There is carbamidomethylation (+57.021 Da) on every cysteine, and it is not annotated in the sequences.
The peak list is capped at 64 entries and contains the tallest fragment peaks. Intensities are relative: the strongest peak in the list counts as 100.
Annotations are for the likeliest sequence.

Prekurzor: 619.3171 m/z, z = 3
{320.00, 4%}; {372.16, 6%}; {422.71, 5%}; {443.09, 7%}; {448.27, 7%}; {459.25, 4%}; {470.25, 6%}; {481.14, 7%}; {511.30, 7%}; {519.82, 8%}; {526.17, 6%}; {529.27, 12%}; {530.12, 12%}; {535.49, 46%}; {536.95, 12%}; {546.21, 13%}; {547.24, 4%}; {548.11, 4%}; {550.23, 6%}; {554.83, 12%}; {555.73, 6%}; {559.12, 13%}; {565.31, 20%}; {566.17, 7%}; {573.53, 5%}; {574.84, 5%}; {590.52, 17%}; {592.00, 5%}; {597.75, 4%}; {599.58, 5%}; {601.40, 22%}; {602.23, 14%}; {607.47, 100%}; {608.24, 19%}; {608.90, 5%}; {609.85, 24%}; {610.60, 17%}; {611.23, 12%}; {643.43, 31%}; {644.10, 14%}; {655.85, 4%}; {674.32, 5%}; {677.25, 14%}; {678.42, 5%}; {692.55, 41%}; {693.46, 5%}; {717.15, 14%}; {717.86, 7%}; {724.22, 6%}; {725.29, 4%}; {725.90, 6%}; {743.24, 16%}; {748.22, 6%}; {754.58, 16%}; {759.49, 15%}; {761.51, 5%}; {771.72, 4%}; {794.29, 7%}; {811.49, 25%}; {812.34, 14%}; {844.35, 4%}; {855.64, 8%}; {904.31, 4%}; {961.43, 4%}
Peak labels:
m/z 459.25: y4
m/z 546.21: y5 +S
m/z 677.25: y6 +M
m/z 448.27: y8^2 +FA
m/z 811.49: y15^2
m/z 961.43: b9
m/z 554.83: b10^2 +F
m/z 590.52: b11^2 +A
m/z 655.85: b12^2 +M
m/z 855.64: b16^2
m/z 529.27: y5-NH3
m/z 535.49: y15-H2O^3
m/z 759.49: b7-H2O
m/z 547.24: y5 iso1
m/z 678.42: y6 iso1
Possible identities:
1. FSTSTRPAIFAMSNPTK: 99%
Calculated mass: 1854.9298 Da
Share of listed intensity explained: 25%
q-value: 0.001
Neutral mass: 1854.929 Da

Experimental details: Untargeted LC-MS runs of samples labelled Opuntia (prickly pear cactus), in two groups coded E and EndoR that were acquired on different occasions. Enzyme: trypsin. The experiment used CID for fragmentation. Fragment m/z values are accurate only to about 0.5.